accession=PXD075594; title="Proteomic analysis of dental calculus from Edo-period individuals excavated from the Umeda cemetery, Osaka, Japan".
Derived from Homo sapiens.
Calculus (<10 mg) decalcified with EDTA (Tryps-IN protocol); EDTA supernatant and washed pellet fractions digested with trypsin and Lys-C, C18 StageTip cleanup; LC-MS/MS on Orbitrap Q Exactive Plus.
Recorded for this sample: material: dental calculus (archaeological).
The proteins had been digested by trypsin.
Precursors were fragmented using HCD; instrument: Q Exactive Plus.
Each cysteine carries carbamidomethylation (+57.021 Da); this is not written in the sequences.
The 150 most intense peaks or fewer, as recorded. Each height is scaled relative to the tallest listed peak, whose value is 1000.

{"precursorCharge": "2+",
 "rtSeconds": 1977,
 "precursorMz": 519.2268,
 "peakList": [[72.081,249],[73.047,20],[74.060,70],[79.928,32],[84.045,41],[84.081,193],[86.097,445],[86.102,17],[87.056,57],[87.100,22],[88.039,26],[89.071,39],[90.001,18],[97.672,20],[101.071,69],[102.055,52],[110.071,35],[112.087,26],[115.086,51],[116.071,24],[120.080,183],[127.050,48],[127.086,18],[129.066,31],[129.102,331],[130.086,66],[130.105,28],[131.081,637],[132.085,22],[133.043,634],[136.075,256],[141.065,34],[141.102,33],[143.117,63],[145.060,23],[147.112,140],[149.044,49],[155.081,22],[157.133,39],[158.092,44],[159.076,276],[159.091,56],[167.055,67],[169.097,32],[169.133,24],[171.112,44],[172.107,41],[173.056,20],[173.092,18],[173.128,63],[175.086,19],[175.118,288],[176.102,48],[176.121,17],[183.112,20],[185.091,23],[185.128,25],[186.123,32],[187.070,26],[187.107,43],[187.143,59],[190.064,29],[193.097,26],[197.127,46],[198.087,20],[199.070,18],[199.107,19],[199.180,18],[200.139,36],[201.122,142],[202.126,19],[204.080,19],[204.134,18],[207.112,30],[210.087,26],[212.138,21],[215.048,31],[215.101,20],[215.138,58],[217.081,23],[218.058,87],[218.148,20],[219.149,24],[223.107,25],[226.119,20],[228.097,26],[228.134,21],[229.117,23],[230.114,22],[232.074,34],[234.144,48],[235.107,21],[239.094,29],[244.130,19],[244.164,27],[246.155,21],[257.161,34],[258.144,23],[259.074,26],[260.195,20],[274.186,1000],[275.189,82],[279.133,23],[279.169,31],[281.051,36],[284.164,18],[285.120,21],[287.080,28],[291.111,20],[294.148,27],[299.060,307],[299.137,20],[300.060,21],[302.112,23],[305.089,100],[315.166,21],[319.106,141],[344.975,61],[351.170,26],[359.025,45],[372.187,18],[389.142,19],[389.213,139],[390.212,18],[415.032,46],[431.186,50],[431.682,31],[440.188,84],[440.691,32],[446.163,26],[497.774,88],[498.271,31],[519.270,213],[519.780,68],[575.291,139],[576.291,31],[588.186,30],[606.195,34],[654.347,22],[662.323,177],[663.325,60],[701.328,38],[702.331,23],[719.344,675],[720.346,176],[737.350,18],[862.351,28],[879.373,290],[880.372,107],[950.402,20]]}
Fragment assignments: y1 = 175.118, y2 = 274.186, y3 = 389.213, y4 = 575.291, y5 = 662.323, y6 = 719.344, y7 = 879.373, y7^2 = 440.188, y8 = 950.402, b2 = 159.076, b3 = 319.106, y1-NH3 = 158.092, y2-NH3 = 257.161, y3-NH3 = 372.187, y6-H2O = 701.328, y6-H2O^2 = 351.170, y7-NH3 = 862.351, y7-H2O^2 = 431.186, y7-NH3^2 = 431.682, b2-H2O = 141.065, a2 = 131.081, a3 = 291.111, GS-H2O internal = 127.050, GS internal = 145.060, DV-CO internal = 187.107, CG-CO internal = 190.064, AC-CO internal = 204.080, DV internal = 215.101, CG internal = 218.058, AC internal = 232.074, CGS-H2O internal = 287.080, WD internal = 302.112, CGS internal = 305.089, SWD internal = 389.142, GSWD internal = 446.163, V immonium = 72.081, D immonium = 88.039, R-NH3 immonium = 112.087, C(cam) immonium = 133.043, W immonium = 159.091, a2 isotope = 132.085, y1 isotope = 176.121, y2 isotope = 275.189, y7^2 isotope = 440.691, y4 isotope = 576.291, y5 isotope = 663.325, y6-H2O isotope = 702.331, y6 isotope = 720.346, y7 isotope = 880.372
What it could be: {"SACGSWDVR": "very strong, 99%"}
Modified residues: only the fixed ones; Chemical formula: C42H64N14O15S; Theoretical neutral mass: 1036.4396 Da; Precursor mass error: -0.6 ppm; Matched intensity: 55%; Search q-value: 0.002; Protein: Resistin (RETN, Q9HD89); Protein positions: 76-84; Organism: Homo sapiens; Stretches of unproven order: none